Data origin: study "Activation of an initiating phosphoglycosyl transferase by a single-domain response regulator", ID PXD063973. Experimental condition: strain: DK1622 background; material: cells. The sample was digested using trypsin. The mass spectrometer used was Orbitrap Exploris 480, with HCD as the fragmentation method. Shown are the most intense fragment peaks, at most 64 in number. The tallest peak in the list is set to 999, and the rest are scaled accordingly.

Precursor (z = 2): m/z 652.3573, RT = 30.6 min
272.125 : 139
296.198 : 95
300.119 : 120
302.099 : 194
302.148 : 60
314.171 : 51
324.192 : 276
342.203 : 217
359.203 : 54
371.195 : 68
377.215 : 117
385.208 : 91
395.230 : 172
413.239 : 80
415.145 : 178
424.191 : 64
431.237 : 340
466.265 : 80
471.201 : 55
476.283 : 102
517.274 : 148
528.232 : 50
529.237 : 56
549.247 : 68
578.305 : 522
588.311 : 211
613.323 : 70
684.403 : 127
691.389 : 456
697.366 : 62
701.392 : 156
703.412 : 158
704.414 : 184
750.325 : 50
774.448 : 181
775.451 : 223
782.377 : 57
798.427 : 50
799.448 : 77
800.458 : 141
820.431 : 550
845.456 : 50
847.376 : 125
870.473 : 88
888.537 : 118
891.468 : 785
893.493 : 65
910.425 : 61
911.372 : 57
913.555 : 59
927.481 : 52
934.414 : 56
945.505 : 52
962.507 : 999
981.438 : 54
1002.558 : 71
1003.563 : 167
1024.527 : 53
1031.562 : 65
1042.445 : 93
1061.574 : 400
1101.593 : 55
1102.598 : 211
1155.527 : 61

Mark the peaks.
431.237 = y(4)+, 578.305 = y(5)+, 691.389 = y(6)+, 820.431 = y(7)+, 891.468 = y(8)+, 962.507 = y(9)+, 1061.574 = y(10)+, 342.203 = b(3)+, 413.239 = b(4)+, 613.323 = b(6)+, 324.192 = b(3)-H2O+, 395.230 = b(4)-H2O+, 466.265 = b(5)-H2O+, 272.125 = int(AAE), 314.171 = int(AEL), 371.195 = int(VAAE), 385.208 = int(AAEL)

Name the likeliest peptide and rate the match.
1. ELVAAELFGAQR - 90%
Likely co-fragmented peptide: MHMNADQTLLVLASASPR, charge 3, m/z 652.33; its peaks: 359.203 = y(3)+, 517.274 = y(5)+, 588.311 = y(6)+, 701.392 = y(7)+, 800.458 = y(8)+, 1042.445 = b(9)+, 1155.527 = b(10)+